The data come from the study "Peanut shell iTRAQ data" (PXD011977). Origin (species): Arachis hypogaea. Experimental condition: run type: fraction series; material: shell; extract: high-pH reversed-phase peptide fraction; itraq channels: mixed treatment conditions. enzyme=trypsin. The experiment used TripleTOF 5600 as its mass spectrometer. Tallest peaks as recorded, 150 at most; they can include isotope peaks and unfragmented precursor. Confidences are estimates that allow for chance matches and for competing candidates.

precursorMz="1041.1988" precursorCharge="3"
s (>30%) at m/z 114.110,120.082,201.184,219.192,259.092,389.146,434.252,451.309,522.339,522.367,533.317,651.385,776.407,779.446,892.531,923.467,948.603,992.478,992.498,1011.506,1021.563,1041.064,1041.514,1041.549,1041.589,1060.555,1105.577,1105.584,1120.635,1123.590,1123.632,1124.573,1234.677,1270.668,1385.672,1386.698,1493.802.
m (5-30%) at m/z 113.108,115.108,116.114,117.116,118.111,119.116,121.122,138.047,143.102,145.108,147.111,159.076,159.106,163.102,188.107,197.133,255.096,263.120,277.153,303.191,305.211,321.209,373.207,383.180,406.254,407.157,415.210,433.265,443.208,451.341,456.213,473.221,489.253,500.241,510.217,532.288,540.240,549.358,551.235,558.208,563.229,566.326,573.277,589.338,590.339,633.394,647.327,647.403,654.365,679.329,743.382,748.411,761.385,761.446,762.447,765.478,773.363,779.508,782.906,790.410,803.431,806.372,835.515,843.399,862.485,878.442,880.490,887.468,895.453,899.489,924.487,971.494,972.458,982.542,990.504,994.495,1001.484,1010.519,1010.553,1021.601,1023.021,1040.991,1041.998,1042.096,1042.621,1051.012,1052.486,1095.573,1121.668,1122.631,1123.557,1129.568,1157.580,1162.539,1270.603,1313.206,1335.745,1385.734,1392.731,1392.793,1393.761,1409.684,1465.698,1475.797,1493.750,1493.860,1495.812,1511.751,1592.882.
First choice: [+304.2054]-EVGGEFSIFDGSVTGTNVELQEAK[+304.2054] (high)
Modifications: an iTRAQ 8-plex tag on the N-terminus and an iTRAQ 8-plex tag on K24 | Precursor error: -10.6 ppm | Cleavages seen: 21 of 23 | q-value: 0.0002 | Precursor neutral mass: 3120.575 Da
Assignments:
m/z 113.108: tag reporter
m/z 114.110: tag reporter
m/z 115.108: tag reporter
m/z 116.114: tag reporter
m/z 117.116: tag reporter
m/z 118.111: tag reporter
m/z 119.116: tag reporter
m/z 121.122: tag reporter
m/z 305.211: tag ion
m/z 406.254: a1
m/z 407.157: internal FDGS
m/z 434.252: b1
m/z 451.309: y1
m/z 522.367: y2
m/z 533.317: b2
m/z 590.339: b3
m/z 633.394: y3-H2O
m/z 651.385: y3
m/z 748.411: a5
m/z 761.446: y4-H2O
m/z 762.447: y4-NH3
m/z 776.407: b5
m/z 779.446: y4
m/z 892.531: y5
m/z 923.467: b6
m/z 992.498: b7-H2O
m/z 1010.519: b7
m/z 1021.601: y6
m/z 1105.584: b8-H2O
m/z 1120.635: y7
m/z 1123.590: b8
m/z 1234.677: y8
m/z 1270.668: b9
m/z 1335.745: y9
m/z 1385.672: b10
m/z 1386.698: b10 13C
m/z 1392.793: y10
m/z 1475.797: y11-H2O
m/z 1493.802: y11
m/z 1511.751: b12-H2O
m/z 1592.882: y12